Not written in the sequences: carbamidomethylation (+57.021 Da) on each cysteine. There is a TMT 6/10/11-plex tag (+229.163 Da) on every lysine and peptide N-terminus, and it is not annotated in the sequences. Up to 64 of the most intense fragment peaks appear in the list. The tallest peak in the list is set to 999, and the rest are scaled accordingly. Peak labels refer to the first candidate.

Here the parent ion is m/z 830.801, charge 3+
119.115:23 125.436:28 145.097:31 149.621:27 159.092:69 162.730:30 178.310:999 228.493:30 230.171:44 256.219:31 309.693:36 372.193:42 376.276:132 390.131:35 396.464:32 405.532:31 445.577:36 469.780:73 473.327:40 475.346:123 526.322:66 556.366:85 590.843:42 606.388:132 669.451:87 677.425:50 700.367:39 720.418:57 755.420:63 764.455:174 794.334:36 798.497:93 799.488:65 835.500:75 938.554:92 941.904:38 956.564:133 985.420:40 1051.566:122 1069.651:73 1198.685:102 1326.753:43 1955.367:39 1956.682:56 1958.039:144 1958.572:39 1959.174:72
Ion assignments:
376.276 y1
475.346 y2
606.388 y3
677.425 y4
764.455 y5
835.500 y6
1051.566 y8
556.366 b3
669.451 b4
798.497 b5
956.564 b7
1069.651 b8
1198.685 b9
1326.753 b10
938.554 b7-H2O
230.171 tag ion
Candidate peptides:
* NIVLEGTLEQISEASAMVK | 0.99
PTMs: only the fixed ones; Molecular formula: C103[13C]8H190N24[15N]2O35S; Calculated mass: 2489.3817 Da; Cleavages seen: 14 of 18

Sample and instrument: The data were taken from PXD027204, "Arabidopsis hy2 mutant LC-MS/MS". Source organism: Arabidopsis thaliana. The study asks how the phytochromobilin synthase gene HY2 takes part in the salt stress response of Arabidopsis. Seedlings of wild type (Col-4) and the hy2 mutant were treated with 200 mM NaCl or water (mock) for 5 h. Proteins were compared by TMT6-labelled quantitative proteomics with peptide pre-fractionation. Sample conditions: strain: Col-4; material: seedlings; genotype: wild type; medium: half-strength Murashige and Skoog, 1% sucrose, agar; fraction: 5. The proteins were cleaved with trypsin. Spectra were recorded on Orbitrap Fusion Lumos using HCD fragmentation.